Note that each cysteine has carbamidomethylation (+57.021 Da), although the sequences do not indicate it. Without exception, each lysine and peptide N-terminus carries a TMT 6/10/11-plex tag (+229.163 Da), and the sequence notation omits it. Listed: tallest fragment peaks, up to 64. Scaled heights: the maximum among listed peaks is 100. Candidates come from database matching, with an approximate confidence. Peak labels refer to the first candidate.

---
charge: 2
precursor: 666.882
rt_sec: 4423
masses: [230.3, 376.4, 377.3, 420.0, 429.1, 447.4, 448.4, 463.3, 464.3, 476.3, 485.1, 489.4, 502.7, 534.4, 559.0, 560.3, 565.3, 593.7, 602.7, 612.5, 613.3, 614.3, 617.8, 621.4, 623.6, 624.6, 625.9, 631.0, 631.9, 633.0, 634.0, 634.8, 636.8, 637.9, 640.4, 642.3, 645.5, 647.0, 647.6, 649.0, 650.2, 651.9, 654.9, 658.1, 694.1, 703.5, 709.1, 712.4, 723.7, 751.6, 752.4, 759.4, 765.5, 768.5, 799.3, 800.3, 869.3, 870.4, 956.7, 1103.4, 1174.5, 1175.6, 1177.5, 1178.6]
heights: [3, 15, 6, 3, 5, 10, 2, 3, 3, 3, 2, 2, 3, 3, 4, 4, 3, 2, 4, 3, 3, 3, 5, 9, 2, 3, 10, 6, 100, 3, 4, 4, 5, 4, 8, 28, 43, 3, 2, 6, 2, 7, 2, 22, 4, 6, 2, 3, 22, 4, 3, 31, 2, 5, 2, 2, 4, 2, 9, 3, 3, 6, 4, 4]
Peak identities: 658.1 prec-H2O++, 376.4 y1+, 447.4 b2-NH3+, 621.4 y4+, 956.7 y7+, 377.3 b1+, 768.5 y5+, 751.6 y5-NH3+, 712.4 b4+, 463.3 y2+, 534.4 y3+, 448.4 b2-NH3+ isotope
Ranked matches:
1) FSTFSASK (confidence 90%)
Mods: only the fixed ones; Chemical formula: C56[13C]8H99N11[15N]2O17; Theoretical neutral mass: 1331.7491 Da; Backbone bonds with an ion: 6 of 7; Protein: Calmodulin-regulated spectrin-associated protein 1 (Camsap1, A2AHC3); Measured neutral mass: 1331.749 Da; Residues whose order the peaks leave open: S2-T3

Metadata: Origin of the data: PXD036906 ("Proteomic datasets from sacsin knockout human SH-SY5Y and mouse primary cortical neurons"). Organism: Mus musculus. Enzyme: trypsin. Frag. method: CID. Fragment m/z values are accurate only to about 0.5.